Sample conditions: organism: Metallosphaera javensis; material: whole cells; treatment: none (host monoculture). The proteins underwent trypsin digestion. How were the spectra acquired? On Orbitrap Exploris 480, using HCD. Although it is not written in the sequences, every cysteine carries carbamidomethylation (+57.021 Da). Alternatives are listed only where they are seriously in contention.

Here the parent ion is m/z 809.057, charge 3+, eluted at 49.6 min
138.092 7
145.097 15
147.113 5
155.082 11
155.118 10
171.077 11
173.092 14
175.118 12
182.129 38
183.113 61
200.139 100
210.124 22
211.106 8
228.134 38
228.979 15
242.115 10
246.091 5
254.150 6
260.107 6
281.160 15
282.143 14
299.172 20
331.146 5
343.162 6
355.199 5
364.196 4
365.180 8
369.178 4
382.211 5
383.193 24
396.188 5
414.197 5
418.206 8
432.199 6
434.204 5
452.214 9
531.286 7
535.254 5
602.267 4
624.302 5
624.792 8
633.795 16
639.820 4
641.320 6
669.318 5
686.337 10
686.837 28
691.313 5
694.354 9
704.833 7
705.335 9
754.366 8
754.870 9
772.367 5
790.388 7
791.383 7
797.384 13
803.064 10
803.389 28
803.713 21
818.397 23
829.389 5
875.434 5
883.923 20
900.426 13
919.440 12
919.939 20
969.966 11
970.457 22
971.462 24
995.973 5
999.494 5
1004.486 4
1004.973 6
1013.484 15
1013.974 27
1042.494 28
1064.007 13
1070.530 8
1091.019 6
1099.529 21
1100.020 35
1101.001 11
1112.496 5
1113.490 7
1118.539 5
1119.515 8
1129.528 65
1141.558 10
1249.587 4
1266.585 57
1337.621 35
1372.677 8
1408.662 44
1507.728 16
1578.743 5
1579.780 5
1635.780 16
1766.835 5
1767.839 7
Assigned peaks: 175.12 is y1 +R, 418.21 is y3 +NE, 531.29 is y4 +L, 694.35 is y5 +Y, 971.46 is y7 +YN, 1042.49 is y8 +A, 1129.53 is y9 +S, 1266.59 is y10 +H, 633.80 is y10(2+), 1337.62 is y11 +A, 669.32 is y11(2+), 1408.66 is y12 +A, 704.83 is y12(2+), 1507.73 is y13 +V, 754.37 is y13(2+), 1578.74 is y14 +A, 1635.78 is y15 +G, 818.40 is y15(2+), 1766.84 is y16 +M, 883.92 is y16(2+), 919.44 is y17(2+) +A, 969.97 is y18(2+) +T, 1013.48 is y19(2+) +S, 1064.01 is y20(2+) +T, 1099.53 is y21(2+) +A, 228.13 is b2 +QV, 299.17 is b3 +A, 790.39 is b8, 1004.49 is b20(2+), 791.38 is y6-NH3, 396.19 is y6-NH3(2+), 1112.50 is y9-NH3, 624.79 is y10-H2O(2+), 1004.97 is y19-NH3(2+), 1091.02 is y21-NH3(2+), 210.12 is b2-H2O, 211.11 is b2-NH3, 281.16 is b3-H2O, 282.14 is b3-NH3, 382.21 is b4-H2O, 383.19 is b4-NH3, 641.32 is b7-H2O, 772.37 is b8-H2O, 829.39 is b9-H2O, 900.43 is b10-H2O, 999.49 is b11-H2O, 1070.53 is b12-H2O, 1141.56 is b13-H2O, 639.82 is b14-H2O(2+), 995.97 is b20-NH3(2+), 200.14 is a2, 803.06 is precursor-H2O(3+), 803.39 is precursor-NH3(3+), 145.10 is int AT-CO, 155.08 is int AT-H2O, 173.09 is int AT, 260.11 is int AMG, 331.15 is int AMGA, 705.34 is y12(2+) M+1, 754.87 is y13(2+) M+1, 919.94 is y17(2+) M+1, 1113.49 is y9-NH3 M+1, 1767.84 is y16 M+1
Call: QVATSTAMGAVAAHSAYNYLNER
How sure: 0.99
Modifications: none | Molecular formula: C103H161N31O35S | Cleavages seen: 19 of 22 | Neutral mass: 2424.149 Da